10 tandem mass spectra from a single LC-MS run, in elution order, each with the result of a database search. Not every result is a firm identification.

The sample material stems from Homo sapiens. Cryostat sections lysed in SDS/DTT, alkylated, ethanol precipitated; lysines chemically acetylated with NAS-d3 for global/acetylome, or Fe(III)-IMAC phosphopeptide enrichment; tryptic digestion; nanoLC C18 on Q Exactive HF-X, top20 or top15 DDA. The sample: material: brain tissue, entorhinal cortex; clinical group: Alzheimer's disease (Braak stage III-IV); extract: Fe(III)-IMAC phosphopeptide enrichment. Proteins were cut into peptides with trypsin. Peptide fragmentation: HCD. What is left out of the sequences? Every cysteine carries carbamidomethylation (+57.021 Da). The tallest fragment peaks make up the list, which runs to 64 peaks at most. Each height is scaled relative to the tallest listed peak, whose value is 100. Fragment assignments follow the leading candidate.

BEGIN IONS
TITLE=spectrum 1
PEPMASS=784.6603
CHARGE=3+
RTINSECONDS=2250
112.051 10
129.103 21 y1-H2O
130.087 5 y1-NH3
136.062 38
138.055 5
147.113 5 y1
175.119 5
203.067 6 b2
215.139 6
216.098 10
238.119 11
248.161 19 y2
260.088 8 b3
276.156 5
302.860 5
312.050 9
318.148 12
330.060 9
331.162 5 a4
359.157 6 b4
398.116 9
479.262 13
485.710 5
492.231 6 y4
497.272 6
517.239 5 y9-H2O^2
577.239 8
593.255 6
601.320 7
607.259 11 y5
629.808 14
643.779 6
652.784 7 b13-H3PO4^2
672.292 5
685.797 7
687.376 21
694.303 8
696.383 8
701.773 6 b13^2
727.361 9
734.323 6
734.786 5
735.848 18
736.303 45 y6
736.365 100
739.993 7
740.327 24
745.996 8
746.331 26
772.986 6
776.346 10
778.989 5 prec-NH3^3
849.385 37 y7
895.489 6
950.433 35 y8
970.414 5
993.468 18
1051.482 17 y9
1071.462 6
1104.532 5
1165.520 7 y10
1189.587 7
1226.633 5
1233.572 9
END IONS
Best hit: SDGVKESS(ph)ESTNTTIEDEDTK (40%); or SDGVKESSES(ph)TNTTIEDEDTK (25%); or SDGVKES(ph)SESTNTTIEDEDTK (25%); or SDGVKESSEST(ph)NTTIEDEDTK (5%)

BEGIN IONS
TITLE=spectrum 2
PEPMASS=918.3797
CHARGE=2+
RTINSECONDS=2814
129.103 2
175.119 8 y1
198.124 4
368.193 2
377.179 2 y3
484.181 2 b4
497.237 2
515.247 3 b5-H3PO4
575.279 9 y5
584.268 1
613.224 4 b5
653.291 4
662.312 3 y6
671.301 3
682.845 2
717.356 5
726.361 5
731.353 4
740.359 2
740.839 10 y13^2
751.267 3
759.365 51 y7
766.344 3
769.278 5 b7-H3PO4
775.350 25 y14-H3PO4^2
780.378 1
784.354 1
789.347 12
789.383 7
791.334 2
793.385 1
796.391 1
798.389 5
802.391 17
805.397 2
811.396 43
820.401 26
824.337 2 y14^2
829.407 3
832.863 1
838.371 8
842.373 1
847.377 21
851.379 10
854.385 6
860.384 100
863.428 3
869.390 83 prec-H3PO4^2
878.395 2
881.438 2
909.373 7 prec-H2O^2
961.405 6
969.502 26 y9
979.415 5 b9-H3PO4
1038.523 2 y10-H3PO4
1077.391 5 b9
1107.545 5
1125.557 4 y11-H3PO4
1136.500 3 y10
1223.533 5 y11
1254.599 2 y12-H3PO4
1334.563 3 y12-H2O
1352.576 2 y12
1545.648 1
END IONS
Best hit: TSS(ph)KESS(ph)PIPSPTSDR (80%); or T(ph)SSKESS(ph)PIPSPTSDR (10%); or TS(ph)SKESS(ph)PIPSPTSDR (5%)

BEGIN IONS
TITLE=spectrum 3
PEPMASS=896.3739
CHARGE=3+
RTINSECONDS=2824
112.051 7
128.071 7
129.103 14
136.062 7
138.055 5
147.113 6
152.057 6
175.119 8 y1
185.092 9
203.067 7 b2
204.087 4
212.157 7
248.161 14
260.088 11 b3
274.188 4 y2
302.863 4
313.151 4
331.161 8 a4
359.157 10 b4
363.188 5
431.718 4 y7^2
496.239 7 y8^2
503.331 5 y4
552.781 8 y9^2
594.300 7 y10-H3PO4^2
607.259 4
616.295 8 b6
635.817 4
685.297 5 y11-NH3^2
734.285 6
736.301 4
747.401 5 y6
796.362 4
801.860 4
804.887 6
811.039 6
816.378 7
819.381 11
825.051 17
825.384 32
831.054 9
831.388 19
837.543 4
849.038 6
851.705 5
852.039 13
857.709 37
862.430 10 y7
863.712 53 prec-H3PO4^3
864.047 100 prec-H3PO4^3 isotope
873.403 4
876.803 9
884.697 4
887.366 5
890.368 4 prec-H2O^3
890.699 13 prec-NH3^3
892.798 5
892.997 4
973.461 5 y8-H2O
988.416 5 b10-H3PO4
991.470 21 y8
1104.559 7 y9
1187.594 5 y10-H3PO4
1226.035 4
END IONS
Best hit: SDGVKESSES(ph)TNTT(ph)IEDEDTKVR (30%); or SDGVKES(ph)SESTNTT(ph)IEDEDTKVR (20%); or SDGVKESS(ph)ESTNTT(ph)IEDEDTKVR (15%); or SDGVKESSEST(ph)NTT(ph)IEDEDTKVR (10%); or other (25%)

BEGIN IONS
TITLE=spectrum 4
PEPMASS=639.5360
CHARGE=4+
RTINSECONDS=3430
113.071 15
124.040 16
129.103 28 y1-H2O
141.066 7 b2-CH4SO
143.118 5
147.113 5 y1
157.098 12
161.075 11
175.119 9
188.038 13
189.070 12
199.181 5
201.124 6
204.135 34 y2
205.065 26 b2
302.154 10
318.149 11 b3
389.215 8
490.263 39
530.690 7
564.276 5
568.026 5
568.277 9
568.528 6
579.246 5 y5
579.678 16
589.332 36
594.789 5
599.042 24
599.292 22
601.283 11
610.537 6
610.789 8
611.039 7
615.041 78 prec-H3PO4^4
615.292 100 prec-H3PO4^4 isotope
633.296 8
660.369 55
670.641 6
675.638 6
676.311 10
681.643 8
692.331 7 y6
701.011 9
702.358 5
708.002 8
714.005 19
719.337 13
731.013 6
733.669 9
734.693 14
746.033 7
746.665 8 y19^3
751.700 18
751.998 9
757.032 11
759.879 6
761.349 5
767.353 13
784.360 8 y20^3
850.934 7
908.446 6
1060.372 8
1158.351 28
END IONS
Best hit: GM(ox)IIEHEGDRPSS(ph)KTEIEMDGK (40%); or GM(ox)IIEHEGDRPS(ph)SKTEIEMDGK (30%); or GM(ox)IIEHEGDRPSSKT(ph)EIEMDGK (20%)

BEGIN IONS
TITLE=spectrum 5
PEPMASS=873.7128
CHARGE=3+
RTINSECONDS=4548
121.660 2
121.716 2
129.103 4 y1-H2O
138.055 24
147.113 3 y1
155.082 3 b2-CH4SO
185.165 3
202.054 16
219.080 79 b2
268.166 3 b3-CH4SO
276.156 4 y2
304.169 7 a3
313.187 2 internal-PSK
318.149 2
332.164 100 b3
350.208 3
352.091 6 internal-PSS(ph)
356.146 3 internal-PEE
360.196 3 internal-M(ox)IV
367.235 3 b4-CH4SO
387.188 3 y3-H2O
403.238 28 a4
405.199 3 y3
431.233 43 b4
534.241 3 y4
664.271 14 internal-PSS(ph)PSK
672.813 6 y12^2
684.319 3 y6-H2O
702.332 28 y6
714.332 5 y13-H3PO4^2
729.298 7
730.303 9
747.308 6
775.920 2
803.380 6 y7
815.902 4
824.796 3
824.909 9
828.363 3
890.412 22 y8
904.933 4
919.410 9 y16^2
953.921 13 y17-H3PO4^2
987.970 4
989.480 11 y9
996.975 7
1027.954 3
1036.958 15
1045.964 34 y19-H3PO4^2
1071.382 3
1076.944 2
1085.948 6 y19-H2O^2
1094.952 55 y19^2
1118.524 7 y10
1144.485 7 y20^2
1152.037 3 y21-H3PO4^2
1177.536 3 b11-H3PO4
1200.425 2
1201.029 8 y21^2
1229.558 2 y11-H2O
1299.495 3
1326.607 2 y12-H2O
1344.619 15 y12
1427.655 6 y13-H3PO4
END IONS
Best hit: AM(ox)IVPSS(ph)PSKT(ph)PEEVSTPAEEEK (90%); or AM(ox)IVPSS(ph)PS(ph)KTPEEVSTPAEEEK (5%)
PTMs: oxidation on M2, phosphorylation on S7 and phosphorylation on T11
Calculated monoisotopic mass: 2618.1112 Da
Precursor error: +2.1 ppm
Share of listed intensity explained: 80%

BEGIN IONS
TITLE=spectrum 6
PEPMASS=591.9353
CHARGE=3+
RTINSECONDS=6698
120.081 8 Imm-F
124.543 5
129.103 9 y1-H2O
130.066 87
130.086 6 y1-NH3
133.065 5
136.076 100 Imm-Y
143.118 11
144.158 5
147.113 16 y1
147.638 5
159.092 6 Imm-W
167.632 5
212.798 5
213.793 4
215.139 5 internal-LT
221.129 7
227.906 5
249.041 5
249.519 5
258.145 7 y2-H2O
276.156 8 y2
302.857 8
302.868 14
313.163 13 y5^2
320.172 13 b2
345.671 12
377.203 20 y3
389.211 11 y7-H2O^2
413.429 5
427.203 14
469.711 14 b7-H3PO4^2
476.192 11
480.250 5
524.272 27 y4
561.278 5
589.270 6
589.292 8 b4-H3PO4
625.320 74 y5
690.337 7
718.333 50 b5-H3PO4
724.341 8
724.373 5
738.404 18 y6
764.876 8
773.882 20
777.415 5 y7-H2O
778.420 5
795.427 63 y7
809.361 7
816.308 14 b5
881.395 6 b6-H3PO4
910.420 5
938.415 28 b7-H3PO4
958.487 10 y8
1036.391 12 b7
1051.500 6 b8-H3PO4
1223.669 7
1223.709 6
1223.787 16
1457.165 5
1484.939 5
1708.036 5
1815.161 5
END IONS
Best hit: YRWT(ph)EYGLTFTEK (99%)
PTMs: phosphorylation on T4
Calculated monoisotopic mass: 1772.7811 Da
Precursor error: +1.7 ppm
Share of listed intensity explained: 62%

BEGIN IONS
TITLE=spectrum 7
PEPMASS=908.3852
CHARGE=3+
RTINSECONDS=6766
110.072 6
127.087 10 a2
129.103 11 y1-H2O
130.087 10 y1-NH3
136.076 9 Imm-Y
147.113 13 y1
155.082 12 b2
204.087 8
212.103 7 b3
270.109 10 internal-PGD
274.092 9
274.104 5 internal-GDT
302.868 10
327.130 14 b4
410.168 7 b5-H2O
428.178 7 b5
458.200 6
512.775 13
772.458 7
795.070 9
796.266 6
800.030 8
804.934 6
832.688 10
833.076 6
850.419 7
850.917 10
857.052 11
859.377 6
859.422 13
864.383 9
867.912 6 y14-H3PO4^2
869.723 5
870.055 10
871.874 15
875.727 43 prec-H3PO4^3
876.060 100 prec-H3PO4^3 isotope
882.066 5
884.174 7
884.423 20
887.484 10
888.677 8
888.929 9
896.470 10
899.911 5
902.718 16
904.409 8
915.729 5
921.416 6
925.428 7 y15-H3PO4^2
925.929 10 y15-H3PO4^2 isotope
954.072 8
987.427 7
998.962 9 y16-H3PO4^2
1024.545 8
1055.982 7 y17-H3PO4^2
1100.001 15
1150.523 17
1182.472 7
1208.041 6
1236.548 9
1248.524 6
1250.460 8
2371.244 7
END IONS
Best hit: GPGDTSNFDDYEEEEIRVS(ph)INEK (90%)
PTMs: phosphorylation on S19
Calculated monoisotopic mass: 2722.1283 Da
Precursor error: +2.0 ppm
Share of listed intensity explained: 42%

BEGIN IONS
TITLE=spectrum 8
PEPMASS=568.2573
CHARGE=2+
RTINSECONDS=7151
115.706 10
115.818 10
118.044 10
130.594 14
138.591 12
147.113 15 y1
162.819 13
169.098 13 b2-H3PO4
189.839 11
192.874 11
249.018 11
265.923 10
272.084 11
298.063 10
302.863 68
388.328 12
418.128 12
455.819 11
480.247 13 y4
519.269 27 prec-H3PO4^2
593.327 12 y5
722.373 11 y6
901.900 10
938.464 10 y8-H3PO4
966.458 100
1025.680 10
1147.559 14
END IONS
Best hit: VS(ph)FELFADK (98%)
PTMs: phosphorylation on S2
Calculated monoisotopic mass: 1134.4998 Da
Precursor error: +0.2 ppm
Share of listed intensity explained: 22%

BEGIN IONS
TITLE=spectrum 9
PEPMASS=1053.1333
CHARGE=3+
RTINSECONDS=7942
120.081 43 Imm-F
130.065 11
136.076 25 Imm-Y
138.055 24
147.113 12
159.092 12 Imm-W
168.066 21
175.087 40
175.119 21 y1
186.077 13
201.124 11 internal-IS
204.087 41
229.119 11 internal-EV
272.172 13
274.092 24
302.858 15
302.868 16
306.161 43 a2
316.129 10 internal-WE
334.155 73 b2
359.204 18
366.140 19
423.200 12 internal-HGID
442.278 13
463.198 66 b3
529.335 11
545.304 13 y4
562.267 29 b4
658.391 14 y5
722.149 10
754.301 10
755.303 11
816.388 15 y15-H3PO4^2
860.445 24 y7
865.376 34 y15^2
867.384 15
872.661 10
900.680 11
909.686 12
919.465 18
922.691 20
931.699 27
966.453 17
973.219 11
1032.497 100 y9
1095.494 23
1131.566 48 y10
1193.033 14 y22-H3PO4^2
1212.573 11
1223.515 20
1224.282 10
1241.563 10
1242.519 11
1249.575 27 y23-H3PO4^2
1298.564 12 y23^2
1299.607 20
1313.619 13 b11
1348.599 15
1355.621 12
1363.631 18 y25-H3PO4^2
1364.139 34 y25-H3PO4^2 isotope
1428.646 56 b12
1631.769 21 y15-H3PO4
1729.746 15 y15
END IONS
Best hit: FWEVISDEHGIDPS(ph)GNYVGDSDLQLER (90%)
PTMs: phosphorylation on S14
Calculated monoisotopic mass: 3156.3714 Da
Precursor error: +2.1 ppm
Share of listed intensity explained: 58%

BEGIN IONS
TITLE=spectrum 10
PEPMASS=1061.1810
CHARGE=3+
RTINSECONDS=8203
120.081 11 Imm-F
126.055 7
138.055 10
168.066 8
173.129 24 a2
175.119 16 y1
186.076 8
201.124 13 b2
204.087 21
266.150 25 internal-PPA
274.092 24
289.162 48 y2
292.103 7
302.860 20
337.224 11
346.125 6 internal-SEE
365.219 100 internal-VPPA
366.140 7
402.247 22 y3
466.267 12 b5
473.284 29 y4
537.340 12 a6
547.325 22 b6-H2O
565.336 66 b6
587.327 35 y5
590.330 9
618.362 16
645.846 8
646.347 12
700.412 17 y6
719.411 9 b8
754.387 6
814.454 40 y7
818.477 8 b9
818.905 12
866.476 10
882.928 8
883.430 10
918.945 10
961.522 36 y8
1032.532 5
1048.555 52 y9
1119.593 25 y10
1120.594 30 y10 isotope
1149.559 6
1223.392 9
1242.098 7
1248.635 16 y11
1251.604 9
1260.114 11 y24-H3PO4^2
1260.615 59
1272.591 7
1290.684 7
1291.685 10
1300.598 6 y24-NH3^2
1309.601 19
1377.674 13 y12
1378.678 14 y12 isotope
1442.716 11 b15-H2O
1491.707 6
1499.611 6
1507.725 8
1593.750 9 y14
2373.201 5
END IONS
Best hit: TVPPAVPGVTFLS(ph)GGQSEEEASFNLNAINR (55%); or TVPPAVPGVT(ph)FLSGGQSEEEASFNLNAINR (40%)